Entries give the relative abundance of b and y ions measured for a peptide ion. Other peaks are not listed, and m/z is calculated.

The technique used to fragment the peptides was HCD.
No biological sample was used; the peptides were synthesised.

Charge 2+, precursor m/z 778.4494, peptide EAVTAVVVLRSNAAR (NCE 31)
175.12;41.0%(y1) 201.09;16.0%(b2) 300.16;19.0%(b3) 317.19;5.0%(y3) 401.20;8.0%(b4) 443.76;3.0%(y8++) 472.24;14.0%(b5) 493.30;3.0%(y9++)
518.27;12.0%(y5) 571.31;13.0%(b6) 578.35;4.0%(y11++) 628.88;7.0%(y12++) 670.38;8.0%(b7) 674.37;4.0%(y6) 678.41;4.0%(y13++) 713.93;33.0%(y14++)
769.45;100.0%(b8) 985.59;5.0%(y9) 1038.63;4.0%(b10) 1239.71;16.0%(b12) 1381.78;21.0%(b14)

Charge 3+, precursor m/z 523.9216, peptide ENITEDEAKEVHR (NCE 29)
175.12;6.0%(y1) 244.09;9.0%(b2) 312.18;4.0%(y2) 334.70;2.0%(y5++) 370.21;5.0%(y6++) 411.25;5.0%(y3) 434.74;6.0%(y7++) 492.25;20.0%(y8++)
540.29;9.0%(y4) 556.77;35.0%(y9++) 607.29;100.0%(y10++) 663.84;23.0%(y11++) 668.38;5.0%(y5) 720.86;3.0%(y12++) 739.42;6.0%(y6) 868.46;2.0%(y7)
983.49;4.0%(y8) 1112.53;1.0%(y9)

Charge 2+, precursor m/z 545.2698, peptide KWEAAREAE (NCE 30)
148.06;4.0%(y1) 219.10;2.0%(y2) 315.18;8.0%(b2) 371.70;2.0%(b6++) 436.22;3.0%(b7++) 444.22;6.0%(b3) 471.74;9.0%(b8++) 481.22;3.0%(y8++)
504.24;2.0%(y4) 575.28;13.0%(y5) 646.32;32.0%(y6) 775.36;87.0%(y7) 961.44;100.0%(y8)

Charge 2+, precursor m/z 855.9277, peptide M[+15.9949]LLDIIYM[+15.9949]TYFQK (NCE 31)
147.11;10.0%(y1) 261.13;95.0%(b2) 275.17;10.0%(y2) 374.21;90.0%(b3) 417.20;3.0%(y6++) 422.24;29.0%(y3) 489.24;100.0%(b4) 585.30;25.0%(y4)
602.32;27.0%(b5) 686.35;24.0%(y5) 715.41;10.0%(b6) 833.39;24.0%(y6) 996.45;67.0%(y7) 1109.53;69.0%(y8) 1222.62;21.0%(y9) 1337.64;56.0%(y10)
1450.73;35.0%(y11)

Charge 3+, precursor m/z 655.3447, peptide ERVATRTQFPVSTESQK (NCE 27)
801.92;100.0%(b14++) 845.43;33.3%(b15++) 909.46;66.7%(b16++)

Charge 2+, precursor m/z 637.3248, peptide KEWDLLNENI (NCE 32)
132.10;31.0%(y1) 246.14;38.0%(y2) 258.14;15.0%(b2) 336.67;2.0%(b5++) 375.19;2.0%(y3) 444.22;23.0%(b3) 450.23;3.0%(b7++) 489.23;5.0%(y4)
514.76;14.0%(b8++) 559.25;46.0%(b4) 602.31;2.0%(y5) 672.34;100.0%(b5) 785.42;96.0%(b6) 899.46;40.0%(b7) 1028.50;37.0%(b8) 1142.55;19.0%(b9)

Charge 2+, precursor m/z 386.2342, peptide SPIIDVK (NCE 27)
147.11;25.0%(y1) 185.09;29.0%(b2) 246.18;100.0%(y2) 294.19;1.0%(y5++) 298.18;16.0%(b3) 342.72;64.0%(y6++) 361.21;16.0%(y3) 411.26;4.0%(b4)
474.29;41.0%(y4) 526.29;15.0%(b5) 587.38;63.0%(y5) 684.43;13.0%(y6)

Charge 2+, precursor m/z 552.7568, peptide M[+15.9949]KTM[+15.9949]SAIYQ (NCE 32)
147.08;100.0%(y1) 276.14;8.0%(b2) 306.13;2.0%(b5++) 310.14;78.0%(y2) 341.65;7.0%(b6++) 377.19;3.0%(b3) 524.22;3.0%(b4) 611.25;4.0%(b5)
682.29;22.0%(b6) 795.37;30.0%(b7) 958.44;5.0%(b8)

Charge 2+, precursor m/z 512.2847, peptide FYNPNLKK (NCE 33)
147.11;72.0%(y1) 275.21;20.0%(y2) 311.14;30.0%(b2) 388.29;11.0%(y3) 425.18;9.0%(b3) 438.75;7.0%(y7++) 439.23;17.0%(b7++) 502.33;10.0%(y4)
599.39;100.0%(y5) 713.43;92.0%(y6) 876.49;32.0%(y7)

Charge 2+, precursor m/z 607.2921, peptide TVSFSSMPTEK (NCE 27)
147.11;1.0%(y1) 201.12;48.0%(b2) 288.16;10.0%(b3) 463.72;1.0%(y8++) 474.26;28.0%(y4) 507.23;1.0%(y9++) 605.30;6.0%(y5) 692.33;12.0%(y6)
779.36;32.0%(y7) 926.43;16.0%(y8) 1013.46;100.0%(y9)

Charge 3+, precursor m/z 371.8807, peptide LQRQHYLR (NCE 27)
175.12;14.0%(y1) 242.15;2.0%(b2) 288.20;19.0%(y2) 294.67;8.0%(y4++) 332.19;10.0%(b5++) 398.25;5.0%(b3) 413.72;4.0%(b6++) 436.75;33.0%(y6++)
451.27;45.0%(y3) 500.78;100.0%(y7++) 526.31;5.0%(b4) 588.33;6.0%(y4) 663.37;6.0%(b5) 716.38;3.0%(y5) 826.43;2.0%(b6)

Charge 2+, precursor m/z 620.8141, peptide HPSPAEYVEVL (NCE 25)
132.10;12.0%(y1) 231.17;21.0%(y2) 360.21;5.0%(y3) 391.68;13.0%(b7++) 441.21;42.0%(b8++) 505.73;32.0%(b9++) 555.27;7.0%(b10++) 619.28;12.0%(b6)
782.35;31.0%(b7) 881.42;26.0%(b8) 1010.46;100.0%(b9) 1109.53;14.0%(b10)